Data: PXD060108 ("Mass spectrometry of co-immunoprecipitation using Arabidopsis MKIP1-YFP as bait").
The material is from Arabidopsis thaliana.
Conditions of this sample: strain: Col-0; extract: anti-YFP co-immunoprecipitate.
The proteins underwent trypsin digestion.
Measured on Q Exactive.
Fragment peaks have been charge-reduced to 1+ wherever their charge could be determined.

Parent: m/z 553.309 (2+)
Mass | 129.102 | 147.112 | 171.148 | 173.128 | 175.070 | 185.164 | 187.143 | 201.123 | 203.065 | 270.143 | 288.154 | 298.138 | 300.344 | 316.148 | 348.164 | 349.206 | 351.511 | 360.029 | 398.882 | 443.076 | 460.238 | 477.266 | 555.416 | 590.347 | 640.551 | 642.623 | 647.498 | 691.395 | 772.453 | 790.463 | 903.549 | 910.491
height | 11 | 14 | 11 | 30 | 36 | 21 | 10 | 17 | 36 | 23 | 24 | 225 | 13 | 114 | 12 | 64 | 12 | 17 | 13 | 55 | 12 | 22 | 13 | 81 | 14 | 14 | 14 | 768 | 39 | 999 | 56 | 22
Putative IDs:
1. DSIVTLQTTK, almost certain
Molecular formula: C47H84N12O18 | Calculated monoisotopic mass: 1104.6027 Da | Explained intensity: 91% | Backbone bonds with an ion: 7 of 9 | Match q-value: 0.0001 | Measured neutral mass: 1104.603 Da | Order not shown by the fragments: D1-S2
Fragment assignments: y1-H2O 129.102; y1 147.112; internal SI-CO 173.128; a2 175.070; internal SI 201.123; b2 203.065; a3 288.154; b3-H2O 298.138; b3 316.148; y3 349.206; y4-NH3 460.238; y4 477.266; y5 590.347; y6 691.395; y7-H2O 772.453; y7 790.463; y8 903.549